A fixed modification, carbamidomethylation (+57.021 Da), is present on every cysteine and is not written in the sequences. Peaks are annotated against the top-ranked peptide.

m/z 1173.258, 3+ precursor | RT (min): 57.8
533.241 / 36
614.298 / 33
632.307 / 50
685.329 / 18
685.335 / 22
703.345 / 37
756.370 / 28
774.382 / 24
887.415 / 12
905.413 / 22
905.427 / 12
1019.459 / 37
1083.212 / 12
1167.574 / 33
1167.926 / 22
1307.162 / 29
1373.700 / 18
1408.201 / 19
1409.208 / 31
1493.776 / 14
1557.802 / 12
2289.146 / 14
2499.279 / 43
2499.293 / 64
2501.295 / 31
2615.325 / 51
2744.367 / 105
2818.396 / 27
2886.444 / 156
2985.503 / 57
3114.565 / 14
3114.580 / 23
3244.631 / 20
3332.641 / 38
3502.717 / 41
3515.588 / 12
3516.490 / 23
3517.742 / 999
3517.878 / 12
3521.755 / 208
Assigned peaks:
b5: 533.241
b6-H2O: 614.298
b6: 632.307
b7-H2O: 685.335
b7: 703.345
b8-H2O: 756.370
b8: 774.382
b9-H2O: 887.415
b9: 905.427
b10: 1019.459
prec-NH3(3+): 1167.574
y23(2+): 1307.162
y25(2+): 1408.201
y20: 2289.146
y22: 2499.279
y24: 2744.367
y26: 2886.444
y27: 2985.503
y29: 3244.631
prec: 3517.742
First choice: SVSMQVAAMNPIALDETAVSQETIDKELEIER
Certainty: strong
Other contenders: none in contention
PTMs: none
Molecular formula: C148H249N39O55S2
Share of listed intensity explained: 72%
Cleavages seen: 8 of 31
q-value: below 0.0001
Protein: Elongation factor Ts (tsf, A0A3M7L7Q4)
Residues: 178-209
Taxon: Chryseobacterium nematophagum
Observed mass: 3516.752 Da
Residues the ladder does not order: S1-S3, M4-Q5, P11-I12, A13-R32

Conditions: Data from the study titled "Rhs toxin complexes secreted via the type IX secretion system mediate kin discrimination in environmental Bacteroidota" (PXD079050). Taxonomy: Chryseobacterium nematophagum. Sample conditions: material: culture supernatant (secreted proteins); time: overnight culture; extract: TCA precipitation. Proteins were proteolysed with trypsin. Instrument of acquisition: timsTOF HT.